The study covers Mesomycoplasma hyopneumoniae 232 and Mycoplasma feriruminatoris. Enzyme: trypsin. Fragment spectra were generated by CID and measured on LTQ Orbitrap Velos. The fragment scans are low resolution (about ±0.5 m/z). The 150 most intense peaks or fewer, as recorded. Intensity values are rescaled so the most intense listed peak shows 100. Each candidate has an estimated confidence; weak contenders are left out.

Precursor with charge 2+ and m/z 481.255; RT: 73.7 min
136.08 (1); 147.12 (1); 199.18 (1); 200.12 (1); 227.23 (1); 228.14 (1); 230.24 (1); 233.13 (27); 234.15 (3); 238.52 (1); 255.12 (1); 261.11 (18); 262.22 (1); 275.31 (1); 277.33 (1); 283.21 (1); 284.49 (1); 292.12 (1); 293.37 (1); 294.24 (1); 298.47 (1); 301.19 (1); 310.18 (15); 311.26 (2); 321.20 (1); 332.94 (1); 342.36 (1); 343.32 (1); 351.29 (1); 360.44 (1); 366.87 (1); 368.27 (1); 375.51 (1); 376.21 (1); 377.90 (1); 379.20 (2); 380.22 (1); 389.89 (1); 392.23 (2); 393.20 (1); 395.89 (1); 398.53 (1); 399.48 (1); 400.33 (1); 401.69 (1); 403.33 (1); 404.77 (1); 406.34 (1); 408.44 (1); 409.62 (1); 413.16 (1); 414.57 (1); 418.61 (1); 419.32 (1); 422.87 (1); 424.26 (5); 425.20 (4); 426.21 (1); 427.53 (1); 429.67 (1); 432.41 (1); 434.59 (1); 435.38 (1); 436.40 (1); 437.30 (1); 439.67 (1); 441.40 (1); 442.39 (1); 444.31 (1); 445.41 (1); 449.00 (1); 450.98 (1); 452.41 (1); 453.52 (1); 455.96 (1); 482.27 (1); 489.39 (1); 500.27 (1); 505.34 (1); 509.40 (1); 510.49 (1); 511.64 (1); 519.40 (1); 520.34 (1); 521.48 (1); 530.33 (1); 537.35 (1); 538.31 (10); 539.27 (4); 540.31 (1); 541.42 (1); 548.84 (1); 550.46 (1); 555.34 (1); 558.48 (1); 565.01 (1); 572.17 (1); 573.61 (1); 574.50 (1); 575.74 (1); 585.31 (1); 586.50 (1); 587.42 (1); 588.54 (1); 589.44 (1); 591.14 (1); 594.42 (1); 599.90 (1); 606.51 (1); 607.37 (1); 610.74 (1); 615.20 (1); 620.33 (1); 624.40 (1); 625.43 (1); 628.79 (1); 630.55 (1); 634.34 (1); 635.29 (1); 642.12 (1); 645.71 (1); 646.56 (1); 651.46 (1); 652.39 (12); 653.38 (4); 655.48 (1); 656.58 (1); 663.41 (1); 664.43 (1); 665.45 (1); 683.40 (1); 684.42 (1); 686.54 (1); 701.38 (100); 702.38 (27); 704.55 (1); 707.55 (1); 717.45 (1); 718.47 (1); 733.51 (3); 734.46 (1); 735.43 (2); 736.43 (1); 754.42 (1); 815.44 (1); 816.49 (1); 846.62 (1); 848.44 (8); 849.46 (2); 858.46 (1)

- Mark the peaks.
  310.18: y(2) +YK, 538.31: y(4) +ID, 701.38: y(5) +Y, 848.44: y(6) +F, 261.11: b(2) +LF, 424.26: b(3) +Y, 652.39: b(5) +ID, 233.13: a(2), 539.27: y(4) 13C, 653.38: b(5) 13C, 702.38: y(5) 13C, 849.46: y(6) 13C

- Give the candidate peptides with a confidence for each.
  LFYIDYK - 99%

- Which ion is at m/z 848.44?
  That's y(6) at m/z 848.44, in other words the last 6 residues (FYIDYK), charge 1+.